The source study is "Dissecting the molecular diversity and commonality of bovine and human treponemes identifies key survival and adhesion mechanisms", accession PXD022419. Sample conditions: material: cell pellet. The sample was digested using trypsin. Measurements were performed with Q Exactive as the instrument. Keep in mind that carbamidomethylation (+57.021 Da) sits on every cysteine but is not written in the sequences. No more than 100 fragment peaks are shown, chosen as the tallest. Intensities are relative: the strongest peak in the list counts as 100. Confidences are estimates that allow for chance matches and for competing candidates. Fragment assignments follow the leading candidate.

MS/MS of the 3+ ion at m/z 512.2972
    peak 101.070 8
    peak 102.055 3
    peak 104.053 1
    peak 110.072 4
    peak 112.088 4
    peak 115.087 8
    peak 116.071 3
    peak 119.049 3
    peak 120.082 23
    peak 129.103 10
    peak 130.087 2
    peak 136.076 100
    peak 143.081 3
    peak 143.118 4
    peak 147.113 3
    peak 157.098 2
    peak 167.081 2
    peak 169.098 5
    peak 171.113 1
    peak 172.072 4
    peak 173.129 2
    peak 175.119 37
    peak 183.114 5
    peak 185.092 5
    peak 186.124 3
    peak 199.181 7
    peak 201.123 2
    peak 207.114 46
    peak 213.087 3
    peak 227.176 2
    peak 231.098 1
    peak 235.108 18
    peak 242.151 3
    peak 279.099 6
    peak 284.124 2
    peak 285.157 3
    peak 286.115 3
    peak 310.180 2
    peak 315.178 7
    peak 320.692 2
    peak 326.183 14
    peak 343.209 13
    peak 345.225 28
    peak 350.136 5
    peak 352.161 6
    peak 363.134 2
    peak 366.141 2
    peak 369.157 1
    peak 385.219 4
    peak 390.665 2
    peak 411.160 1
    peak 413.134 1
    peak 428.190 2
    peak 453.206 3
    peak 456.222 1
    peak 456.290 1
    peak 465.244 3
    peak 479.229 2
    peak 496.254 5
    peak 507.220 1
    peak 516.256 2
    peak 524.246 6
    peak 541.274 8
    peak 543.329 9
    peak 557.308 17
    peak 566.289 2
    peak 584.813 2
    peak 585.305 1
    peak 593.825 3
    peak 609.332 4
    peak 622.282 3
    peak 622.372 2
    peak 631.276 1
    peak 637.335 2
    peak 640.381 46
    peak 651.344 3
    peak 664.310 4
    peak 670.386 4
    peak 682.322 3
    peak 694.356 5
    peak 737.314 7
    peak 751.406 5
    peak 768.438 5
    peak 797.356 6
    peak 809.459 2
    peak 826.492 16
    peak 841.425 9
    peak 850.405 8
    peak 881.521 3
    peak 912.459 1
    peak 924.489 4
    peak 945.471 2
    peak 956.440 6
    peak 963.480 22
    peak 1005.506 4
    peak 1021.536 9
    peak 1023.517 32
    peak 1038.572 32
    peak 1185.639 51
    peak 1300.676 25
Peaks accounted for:
y1: 175.119
y3: 343.209
y4: 456.290
y5: 543.329
y6: 640.381
y6²⁺: 320.692
y7: 768.438
y8: 881.521
b2: 143.081
b5: 428.190
b6: 541.274
y3-NH3: 326.183
y6-H2O: 622.372
y7-NH3: 751.406
b5-NH3: 411.160
b6-NH3: 524.246
b7-NH3: 637.335
a2: 115.087
int. GNI: 285.157
int. NGN: 286.115
immonium Q: 101.070
immonium R-NH3: 112.088
Proposed sequence: AANGNILIQPSIPAR, probability 0.99
Modifications: none
Chemical formula: C67H115N21O20
Precursor mass error: +4.6 ppm
Intensity explained: 23%
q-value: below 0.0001
Neutral mass: 1533.870 Da
Probable second peptide in the scan: AYDFPDRIPDAVR (3+), giving b2 235.108, y3 345.225, b3 350.136, y5 557.308, y6 670.386, y7 826.492, y9 1038.572, y10 1185.639